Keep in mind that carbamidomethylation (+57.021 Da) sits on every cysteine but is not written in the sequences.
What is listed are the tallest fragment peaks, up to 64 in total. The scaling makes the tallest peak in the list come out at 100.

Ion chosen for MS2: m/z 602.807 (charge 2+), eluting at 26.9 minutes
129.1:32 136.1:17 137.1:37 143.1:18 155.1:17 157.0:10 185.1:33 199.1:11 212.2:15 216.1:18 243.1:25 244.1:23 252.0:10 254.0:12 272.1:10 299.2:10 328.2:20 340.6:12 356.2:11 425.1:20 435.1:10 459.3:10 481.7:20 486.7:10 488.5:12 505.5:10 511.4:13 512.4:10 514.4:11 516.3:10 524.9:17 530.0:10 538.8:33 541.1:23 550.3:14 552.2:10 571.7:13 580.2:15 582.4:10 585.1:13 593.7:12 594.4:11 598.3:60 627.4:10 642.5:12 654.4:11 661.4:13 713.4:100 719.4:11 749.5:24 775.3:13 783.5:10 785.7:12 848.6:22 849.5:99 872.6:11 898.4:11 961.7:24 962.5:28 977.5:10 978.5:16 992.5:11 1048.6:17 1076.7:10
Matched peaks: 185.1 (y1) | 272.1 (y2) | 435.1 (y3) | 598.3 (y4) | 713.4 (y5) | 849.5 (y6) | 962.5 (y7) | 1076.7 (y8) | 538.8 (y8++) | 129.1 (b2) | 243.1 (b3) | 356.2 (b4) | 328.2 (a4) | 136.1 (immonium Y)
Suggested sequence: GANLK(+8)DYYSR(+10) (prob. 99%)
Molecular formula: C40[13C]12H79N9[15N]6O17; Theoretical neutral mass: 1203.6003 Da; Share of listed intensity explained: 41%; Protein: ATP-dependent RNA helicase A (DHX9, Q08211); Species: Homo sapiens

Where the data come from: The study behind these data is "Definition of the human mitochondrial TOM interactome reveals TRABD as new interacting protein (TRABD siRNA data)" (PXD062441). Sampled organism(s): Homo sapiens. The study maps the human mitochondrial TOM complex interactome and identifies TRABD as a new interactor. In this dataset, HEK293 cells were treated with TRABD siRNA or non-targeting siRNA, SILAC labelled, and lysates were mixed to measure the effect of TRABD knockdown on the cellular proteome, in four biological replicates with a label switch. The peptides come from proteins digested with trypsin. Acquired on Orbitrap Ascend with HCD. MS2 resolution: low (0.5 m/z tolerance).